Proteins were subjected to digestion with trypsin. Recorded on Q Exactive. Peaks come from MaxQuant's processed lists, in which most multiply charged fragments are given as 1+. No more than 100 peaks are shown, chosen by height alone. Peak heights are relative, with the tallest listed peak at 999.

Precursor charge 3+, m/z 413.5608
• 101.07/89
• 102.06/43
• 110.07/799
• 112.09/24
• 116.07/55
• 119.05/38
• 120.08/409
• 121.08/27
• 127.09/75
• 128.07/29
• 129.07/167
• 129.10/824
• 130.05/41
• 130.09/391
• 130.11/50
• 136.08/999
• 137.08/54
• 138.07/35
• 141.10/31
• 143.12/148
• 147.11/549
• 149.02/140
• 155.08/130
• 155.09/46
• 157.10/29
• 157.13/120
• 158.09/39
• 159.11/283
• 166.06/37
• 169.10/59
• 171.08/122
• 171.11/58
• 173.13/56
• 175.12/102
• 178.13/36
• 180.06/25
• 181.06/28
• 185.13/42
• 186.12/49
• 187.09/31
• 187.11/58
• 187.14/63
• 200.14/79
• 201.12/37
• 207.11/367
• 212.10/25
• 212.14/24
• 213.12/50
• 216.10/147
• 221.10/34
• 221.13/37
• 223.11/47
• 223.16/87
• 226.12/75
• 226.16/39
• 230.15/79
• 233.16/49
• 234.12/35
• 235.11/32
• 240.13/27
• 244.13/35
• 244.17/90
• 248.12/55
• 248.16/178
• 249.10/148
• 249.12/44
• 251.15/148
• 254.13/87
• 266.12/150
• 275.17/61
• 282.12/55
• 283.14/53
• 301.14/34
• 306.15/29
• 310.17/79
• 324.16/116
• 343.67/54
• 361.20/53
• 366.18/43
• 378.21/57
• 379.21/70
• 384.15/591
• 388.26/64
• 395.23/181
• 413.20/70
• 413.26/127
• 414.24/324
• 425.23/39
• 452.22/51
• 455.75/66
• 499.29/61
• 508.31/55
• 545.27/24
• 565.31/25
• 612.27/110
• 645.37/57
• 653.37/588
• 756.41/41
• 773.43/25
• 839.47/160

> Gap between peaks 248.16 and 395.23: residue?
The interval measures 147.07 and matches phenylalanine (F), residue mass 147.07.

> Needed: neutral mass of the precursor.
1237.661 Da, obtained as 3 × (m/z − 1.00728).

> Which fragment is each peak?
y_1 at 147.11, y_2 at 248.16, y_3 at 395.23, y_4 at 508.31, y_5 at 645.37, y_6 at 773.43, y_7^2 at 455.75, b_2 at 216.10, b_6^2 at 366.18, y_1-H2O at 129.10, y_1-NH3 at 130.09, y_2-H2O at 230.15, y_2-NH3^2 at 116.07, y_6-H2O^2 at 378.21, internal LHQ at 379.21, imm(Q) at 101.07, imm(H) at 110.07, imm(F) at 120.08, imm(F) isotope at 121.08, y_1-H2O isotope at 130.11

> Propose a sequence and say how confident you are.
TNLHQHIFTK - confident